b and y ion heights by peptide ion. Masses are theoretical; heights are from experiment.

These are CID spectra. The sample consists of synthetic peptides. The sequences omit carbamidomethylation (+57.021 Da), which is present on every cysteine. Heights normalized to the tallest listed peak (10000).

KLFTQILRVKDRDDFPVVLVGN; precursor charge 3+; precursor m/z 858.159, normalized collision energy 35
1142.66 ... 10000 b19^2 | 1086.12 ... 7859 b18^2 | 1192.20 ... 3940 b20^2
1036.59 ... 3035 b17^2 | 1220.71 ... 2268 b21^2 | 938.53 ... 1734 b15^2
864.97 ... 1566 y15^2 | 864.99 ... 1566 b14^2 | 807.48 ... 1323 b13^2
844.49 ... 839 y8 | 844.53 ... 839 b7 | 1222.69 ... 669 y21^2
671.91 ... 533 b11^2 | 1166.14 ... 508 y20^2 | 697.42 ... 476 y7
402.23 ... 420 y4 | 1230.65 ... 354 y11 | 289.15 ... 309 y3
1099.70 ... 300 b9 | 1342.82 ... 289 b11 | 501.30 ... 257 y5
987.05 ... 238 b16^2 | 1092.61 ... 219 y19^2 | 614.40 ... 208 b10^2
673.34 ... 203 y12^2 | 749.96 ... 199 b12^2 | 786.92 ... 190 y14^2
959.52 ... 156 y9 | 1000.63 ... 152 b8 | 550.35 ... 134 b9^2
1042.09 ... 131 y18^2 | 731.45 ... 111 b6 | 1227.79 ... 103 b10
737.39 ... 100 y13^2 | 1074.55 ... 96 y10 | 921.52 ... 78 y16^2
500.82 ... 69 b8^2 | 600.37 ... 66 y6 | 1345.67 ... 53 y12
618.36 ... 49 b5 | 389.25 ... 40 b3 | 1473.77 ... 38 y13
490.30 ... 33 b4 | 366.23 ... 24 b6^2 | 1728.94 ... 17 y15
1728.98 ... 17 b14 | 242.19 ... 9 b2 | 1613.95 ... 4 b13
1572.84 ... 2 y14

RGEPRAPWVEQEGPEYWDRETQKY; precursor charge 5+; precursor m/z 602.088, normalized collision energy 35
525.29 ... 10000 b9^2 | 589.81 ... 8359 b10^2 | 795.39 ... 5791 b14^2
850.88 ... 5713 y13^2 | 786.36 ... 5103 y12^2 | 653.84 ... 4648 b11^2
757.85 ... 4028 y11^2 | 475.75 ... 3650 b8^2 | 914.91 ... 3474 y14^2
505.57 ... 3438 y11^3 | 746.87 ... 3269 b13^2 | 479.24 ... 2896 b12^3
718.36 ... 2007 b12^2 | 498.25 ... 1995 b13^3 | 524.58 ... 1752 y12^3
393.54 ... 1731 b10^3 | 644.80 ... 1499 y9^2 | 748.34 ... 1488 y17^3
563.27 ... 1410 y8^2 | 667.36 ... 1202 b6 | 182.08 ... 967 y1
470.23 ... 790 y7^2 | 567.59 ... 778 y13^3 | 473.22 ... 756 y10^3
343.17 ... 751 b3 | 573.61 ... 705 b15^3 | 668.33 ... 689 y5
382.71 ... 668 b7^2 | 436.23 ... 655 b11^3 | 979.43 ... 651 y15^2
350.53 ... 641 b9^3 | 653.29 ... 493 y15^3 | 764.42 ... 444 b7
689.99 ... 443 b17^3 | 438.23 ... 411 y3 | 780.69 ... 397 y18^3
412.72 ... 388 y6^2 | 686.31 ... 373 y16^3 | 317.50 ... 362 b8^3
859.92 ... 324 b15^2 | 824.43 ... 321 y6 | 430.20 ... 311 y9^3
596.33 ... 306 b5 | 310.18 ... 266 y2 | 728.34 ... 263 b18^3
856.40 ... 251 y20^3 | 298.67 ... 181 b5^2 | 440.23 ... 179 b4
931.77 ... 165 y22^3 | 199.45 ... 158 b5^3 | 334.19 ... 103 b6^2
214.13 ... 92 b2 | 823.38 ... 77 b20^3 | 950.50 ... 76 b8
950.78 ... 76 y23^3 | 223.13 ... 64 b6^3 | 270.14 ... 49 y4^2
941.45 ... 48 b16^2 | 939.45 ... 46 y7 | 1034.49 ... 14 b17^2

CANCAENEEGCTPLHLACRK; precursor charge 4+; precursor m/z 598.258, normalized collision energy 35
656.83 ... 10000 y11^2 | 721.36 ... 6025 y12^2 | 706.23 ... 3008 b6
562.27 ... 2605 y14^3 | 785.88 ... 1740 y13^2 | 577.19 ... 1619 b5
842.90 ... 1567 y14^2 | 628.32 ... 1547 y10^2 | 628.96 ... 1547 y16^3
548.31 ... 923 y9^2 | 506.15 ... 916 b4 | 820.27 ... 654 b7
949.31 ... 578 b8 | 497.78 ... 564 y8^2 | 438.23 ... 550 y11^3
481.24 ... 421 y12^3 | 524.25 ... 297 y13^3 | 682.30 ... 269 y17^3
907.42 ... 264 y15^2 | 534.28 ... 235 y4 | 346.12 ... 209 b3
232.08 ... 185 b2 | 232.13 ... 185 y3^2 | 419.22 ... 145 y10^3
449.26 ... 125 y7^2 | 216.46 ... 111 y5^3 | 748.64 ... 104 b19^3
463.24 ... 86 y3 | 392.72 ... 74 y6^2 | 784.42 ... 66 y6
324.19 ... 51 y5^2 | 1078.36 ... 48 b9 | 365.87 ... 47 y9^3
262.15 ... 43 y6^3 | 897.51 ... 41 y7 | 964.39 ... 37 b17^2
267.64 ... 34 y4^2 | 1044.41 ... 32 b18^2 | 332.19 ... 30 y8^3
994.56 ... 21 y8 | 928.87 ... 20 b16^2 | 1135.38 ... 20 b10
872.33 ... 19 b15^2 | 605.28 ... 16 y15^3 | 303.21 ... 15 y2
1295.41 ... 8 b11 | 942.94 ... 5 y16^2

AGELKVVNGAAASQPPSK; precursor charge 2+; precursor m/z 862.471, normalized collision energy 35
1126.59 ... 10000 y12 | 428.25 ... 9863 y4 | 1296.69 ... 9072 b14
1027.52 ... 7393 y11 | 1225.65 ... 6421 y13 | 598.36 ... 4927 b6
697.38 ... 4153 b15^2 | 697.42 ... 4153 b7 | 913.47 ... 4048 y10
733.92 ... 3533 y15^2 | 785.42 ... 2776 y8 | 714.38 ... 2393 y7
643.34 ... 2347 y6 | 677.38 ... 2218 y14^2 | 811.47 ... 2125 b8
1010.56 ... 1741 b11 | 371.19 ... 1713 b4 | 1081.60 ... 1572 b12
939.53 ... 1340 b10 | 798.44 ... 1172 y16^2 | 1168.63 ... 1143 b13
499.29 ... 1101 b5 | 1353.75 ... 997 y14 | 331.20 ... 744 y3
556.31 ... 587 y5 | 789.42 ... 462 b17^2 | 826.95 ... 445 y17^2
258.11 ... 424 b3 | 1393.74 ... 419 b15 | 856.45 ... 343 y9
470.27 ... 288 b10^2 | 745.90 ... 209 b16^2 | 613.33 ... 161 y13^2
868.49 ... 122 b9 | 457.24 ... 108 y10^2 | 584.82 ... 98 b13^2
434.75 ... 96 b9^2 | 514.26 ... 71 y11^2 | 1577.83 ... 63 b17
1490.80 ... 40 b16 | 1466.83 ... 37 y15 | 1595.88 ... 20 y16
541.30 ... 18 b12^2

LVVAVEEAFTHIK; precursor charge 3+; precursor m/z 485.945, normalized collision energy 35
622.34 ... 10000 y11^2 | 213.16 ... 1276 b2 | 572.80 ... 867 y10^2
671.87 ... 578 y12^2 | 537.28 ... 319 y9^2 | 199.13 ... 294 y3^2
645.37 ... 278 y5 | 383.27 ... 184 b4 | 598.82 ... 159 b11^2
312.23 ... 141 b3 | 397.26 ... 131 y3 | 260.20 ... 74 y2
358.71 ... 72 y6^2 | 716.41 ... 66 y6 | 498.30 ... 60 y4
423.23 ... 56 y7^2 | 740.42 ... 47 b7 | 845.45 ... 34 y7
147.11 ... 29 y1 | 811.46 ... 28 b8 | 655.36 ... 26 b12^2
323.19 ... 26 y5^2 | 611.38 ... 24 b6 | 974.49 ... 12 y8
1073.56 ... 6 y9 | 958.52 ... 4 b9 | 1196.63 ... 3 b11
1144.60 ... 2 y10

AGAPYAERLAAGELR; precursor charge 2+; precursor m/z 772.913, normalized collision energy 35
1257.62 ... 10000 b13 | 288.20 ... 4497 y2 | 729.43 ... 2720 y7
616.34 ... 1776 y6 | 1370.71 ... 1613 b14 | 673.36 ... 1565 y12^2
443.27 ... 1481 y8^2 | 1000.52 ... 1147 b10 | 708.88 ... 1036 y13^2
737.39 ... 933 y14^2 | 1071.56 ... 900 b11 | 545.30 ... 874 y5
816.40 ... 859 b8 | 929.48 ... 675 b9 | 885.53 ... 672 y8
543.31 ... 584 y10^2 | 474.27 ... 558 y4 | 1128.58 ... 551 b12
660.30 ... 413 b7 | 531.26 ... 256 b6 | 465.25 ... 229 b9^2
460.22 ... 210 b5 | 564.79 ... 199 b12^2 | 1014.57 ... 119 y9
417.25 ... 109 y3 | 536.28 ... 97 b11^2 | 629.31 ... 91 b13^2
1085.61 ... 70 y10 | 365.22 ... 67 y7^2 | 297.16 ... 63 b4
1248.67 ... 25 y11 | 1345.72 ... 24 y12 | 408.70 ... 22 b8^2

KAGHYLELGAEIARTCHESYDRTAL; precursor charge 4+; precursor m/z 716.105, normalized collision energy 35
911.43 ... 10000 y15^2 | 911.77 ... 10000 y24^3 | 975.46 ... 9785 y17^2
912.49 ... 9272 b8 | 846.91 ... 6460 y14^2 | 825.41 ... 6401 y7
790.37 ... 5400 y13^2 | 954.45 ... 4934 y8 | 954.48 ... 4934 b17^2
688.34 ... 3645 y18^3 | 946.95 ... 3262 y16^2 | 585.30 ... 3186 b11^2
885.95 ... 3062 b16^2 | 1032.00 ... 2800 y18^2 | 520.78 ... 2366 b10^2
670.37 ... 2313 b6 | 888.09 ... 2241 y23^3 | 636.66 ... 2137 b17^3
823.40 ... 2080 y21^3 | 799.41 ... 1978 b7 | 738.38 ... 1876 y6
650.64 ... 1842 y17^3 | 631.64 ... 1760 y16^3 | 769.05 ... 1682 y20^3
1096.52 ... 1599 y19^2 | 887.09 ... 1589 b23^3 | 456.75 ... 1584 b8^2
801.38 ... 1488 b21^3 | 755.41 ... 1482 b14^2 | 869.09 ... 1259 y22^3
607.96 ... 1216 y15^3 | 460.29 ... 1068 y4 | 485.26 ... 1050 b9^2
641.84 ... 1044 b12^2 | 400.21 ... 1043 b7^2 | 910.77 ... 964 b24^3
677.36 ... 957 b13^2 | 575.31 ... 897 y5 | 969.52 ... 822 b9
557.28 ... 790 b5 | 394.22 ... 699 b4 | 626.27 ... 671 y10^2
754.85 ... 664 y12^2 | 708.68 ... 662 b19^3 | 1169.59 ... 639 b11
1040.55 ... 637 b10 | 805.94 ... 635 b15^2 | 546.26 ... 617 y9^2
731.35 ... 572 y19^3 | 1234.60 ... 545 y21^2 | 1153.07 ... 474 y20^2
564.94 ... 450 y14^3 | 676.80 ... 435 y11^2 | 335.69 ... 372 b6^2
853.41 ... 287 b22^3 | 1091.51 ... 252 y9 | 527.25 ... 229 y13^3
503.94 ... 223 b14^3 | 537.63 ... 217 b15^3 | 1201.56 ... 174 b21^2
267.14 ... 161 b7^3 | 413.21 ... 131 y7^2 | 364.51 ... 103 y9^3
288.16 ... 96 y5^2 | 279.15 ... 86 b5^2 | 451.53 ... 86 y11^3
1144.05 ... 78 b20^2 | 257.16 ... 69 b3 | 1352.59 ... 60 y11
323.84 ... 56 b9^3 | 304.19 ... 53 y3 | 428.23 ... 51 b12^3
347.52 ... 49 b10^3 | 1282.68 ... 49 b12 | 1353.72 ... 45 b13
390.54 ... 43 b11^3 | 304.84 ... 29 b8^3 | 1062.52 ... 24 b19^2
203.14 ... 17 y2 | 224.13 ... 12 b6^3 | 1251.54 ... 11 y10
1367.16 ... 7 y24^2 | 1279.61 ... 5 b22^2 | 1508.69 ... 4 y12
1330.14 ... 4 b23^2 | 1770.90 ... 3 b16 | 200.14 ... 2 b2

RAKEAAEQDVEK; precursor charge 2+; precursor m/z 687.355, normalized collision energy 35
999.49 ... 10000 b9 | 1098.55 ... 5718 b10 | 614.30 ... 4868 b11^2
756.40 ... 4580 b7 | 375.22 ... 4160 y3 | 1227.60 ... 3062 b11
889.43 ... 1936 y8 | 884.46 ... 1765 b8 | 627.36 ... 1752 b6
618.31 ... 1746 y5 | 500.25 ... 1718 b9^2 | 485.28 ... 1671 b4
490.25 ... 1409 y4 | 276.16 ... 1343 y2 | 556.32 ... 1146 b5
549.78 ... 1024 b10^2 | 356.24 ... 935 b3 | 442.73 ... 769 b8^2
1018.47 ... 710 y9 | 609.30 ... 652 y11^2 | 1217.60 ... 635 y11
747.35 ... 578 y6 | 818.39 ... 450 y7 | 228.15 ... 221 b2
1146.56 ... 210 y10 | 509.74 ... 127 y9^2 | 314.18 ... 121 b6^2
374.18 ... 112 y6^2 | 378.70 ... 78 b7^2 | 573.79 ... 78 y10^2
445.22 ... 64 y8^2

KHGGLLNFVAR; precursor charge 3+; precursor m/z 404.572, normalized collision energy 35
345.22 ... 10000 y3 | 492.29 ... 7607 y4 | 246.16 ... 7393 y2
606.34 ... 7256 y5 | 606.37 ... 7256 b6 | 303.67 ... 5752 y5^2
303.69 ... 5752 b6^2 | 434.25 ... 5068 b8^2 | 493.29 ... 4004 b5
360.21 ... 3032 y6^2 | 360.71 ... 3032 b7^2 | 175.12 ... 2246 y1
483.78 ... 2106 b9^2 | 542.31 ... 1982 y10^2 | 247.15 ... 1713 b5^2
720.42 ... 1164 b7 | 380.20 ... 1142 b4 | 473.78 ... 954 y9^2
519.30 ... 826 b10^2 | 266.16 ... 724 b2 | 445.27 ... 655 y8^2
323.18 ... 406 b3 | 719.42 ... 334 y6 | 173.12 ... 271 y3^2
867.48 ... 223 b8 | 162.09 ... 39 b3^2 | 889.53 ... 15 y8
946.55 ... 15 y9 | 832.50 ... 6 y7 | 966.55 ... 5 b9